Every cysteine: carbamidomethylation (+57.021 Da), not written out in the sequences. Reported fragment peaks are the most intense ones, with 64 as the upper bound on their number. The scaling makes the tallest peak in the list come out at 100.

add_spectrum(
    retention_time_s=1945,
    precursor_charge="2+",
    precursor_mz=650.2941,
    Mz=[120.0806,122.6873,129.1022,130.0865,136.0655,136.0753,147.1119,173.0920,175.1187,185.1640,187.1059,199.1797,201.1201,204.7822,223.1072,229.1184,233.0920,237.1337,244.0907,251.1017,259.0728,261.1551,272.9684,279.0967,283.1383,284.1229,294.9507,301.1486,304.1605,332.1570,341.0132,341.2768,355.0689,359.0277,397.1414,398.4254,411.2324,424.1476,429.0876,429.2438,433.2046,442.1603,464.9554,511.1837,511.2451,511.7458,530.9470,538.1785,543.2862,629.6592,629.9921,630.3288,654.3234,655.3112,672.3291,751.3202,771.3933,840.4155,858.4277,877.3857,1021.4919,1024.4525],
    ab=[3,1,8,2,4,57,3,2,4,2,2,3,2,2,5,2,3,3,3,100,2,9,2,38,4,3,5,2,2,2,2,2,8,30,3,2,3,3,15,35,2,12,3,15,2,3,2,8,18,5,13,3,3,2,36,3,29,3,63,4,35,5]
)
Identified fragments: 129.1022 is y1-H2O, 130.0865 is y1-NH3, 136.0753 is imm. Y, 147.1119 is y1, 187.1059 is internal SV, 229.1184 is internal VE, 244.0907 is internal EN, 251.1017 is a2, 261.1551 is y2, 279.0967 is b2, 283.1383 is internal NPA, 411.2324 is y4-H2O, 424.1476 is b3-H2O, 429.2438 is y4, 442.1603 is b3, 511.1837 is b4-H2O, 511.2451 is y9++, 511.7458 is y9++ iso1, 543.2862 is y5, 654.3234 is y6-H2O, 672.3291 is y6, 771.3933 is y7, 840.4155 is y8-H2O, 858.4277 is y8, 1021.4919 is y9
Candidate peptides:
* DYYSVENPANK - 0.99
Modifications: none; Molecular formula: C57H82N14O21; Calculated mass: 1298.5779 Da; Precursor error: -3.3 ppm; Intensity explained: 75%; Organism: Homo sapiens; Measured neutral mass: 1298.574 Da; Stretches of unproven order: D1-Y2, P8-A9

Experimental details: The sample is from Homo sapiens. The data were collected using HCD fragmentation.